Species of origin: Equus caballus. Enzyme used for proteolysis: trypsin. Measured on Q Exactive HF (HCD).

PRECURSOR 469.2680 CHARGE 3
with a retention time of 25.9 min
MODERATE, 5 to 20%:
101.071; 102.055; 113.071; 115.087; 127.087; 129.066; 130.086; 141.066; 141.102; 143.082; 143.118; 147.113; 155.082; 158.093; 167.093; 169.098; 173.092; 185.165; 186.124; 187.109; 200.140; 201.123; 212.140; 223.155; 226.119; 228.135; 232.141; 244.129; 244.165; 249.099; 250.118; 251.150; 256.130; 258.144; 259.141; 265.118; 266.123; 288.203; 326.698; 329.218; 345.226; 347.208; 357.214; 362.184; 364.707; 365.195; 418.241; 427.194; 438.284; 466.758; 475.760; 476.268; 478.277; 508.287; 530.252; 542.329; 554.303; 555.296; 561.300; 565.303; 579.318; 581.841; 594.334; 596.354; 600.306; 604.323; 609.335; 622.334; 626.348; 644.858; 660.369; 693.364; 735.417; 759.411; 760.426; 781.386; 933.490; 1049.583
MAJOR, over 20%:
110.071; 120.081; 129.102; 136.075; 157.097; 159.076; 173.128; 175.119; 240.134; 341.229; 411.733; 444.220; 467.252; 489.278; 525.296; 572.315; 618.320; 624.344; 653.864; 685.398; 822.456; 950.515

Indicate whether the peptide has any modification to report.
No, there is none to report.

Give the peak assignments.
{"y4": 444.220, "a2": 129.102, "y1": 175.119, "y12++": 653.864, "y5": 572.315, "y7": 822.456, "y6": 685.398, "internal GSL-H2O": 240.134, "y9++": 525.296, "b2": 157.097, "immonium H": 110.071, "y7++": 411.733, "y8": 950.515, "y8-NH3++": 467.252, "internal SL-CO": 173.128, "y12-H2O++": 644.858, "internal SL": 201.123, "y8-H2O++": 466.758, "internal GSL": 258.144, "internal HL": 251.150, "y10++": 581.841, "y5-H2O": 554.303, "internal VQH": 365.195, "b3": 244.129, "y8-NH3": 933.490, "immonium Q": 101.071, "y8++": 475.760, "b3-H2O": 226.119, "y1-NH3": 158.093, "y9": 1049.583, "a4": 329.218, "internal PG": 155.082, "b4": 357.214, "internal QH": 266.123, "internal VQ": 228.135, "internal HL-CO": 223.155, "internal PG-CO": 127.087, "y4-NH3": 427.194, "internal VQ-CO": 200.140, "internal LVQH": 478.277}

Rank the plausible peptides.
VGSLVQHLKPGDR
Estimated confidence: almost certain

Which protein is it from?
Sorbitol dehydrogenase (SORD, A0A9L0SY64), residues 156 to 168.

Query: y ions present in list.
y1, y4, y5, y6, y7, y8, y9, y10 and y12.

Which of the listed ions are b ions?
b2, b3 and b4.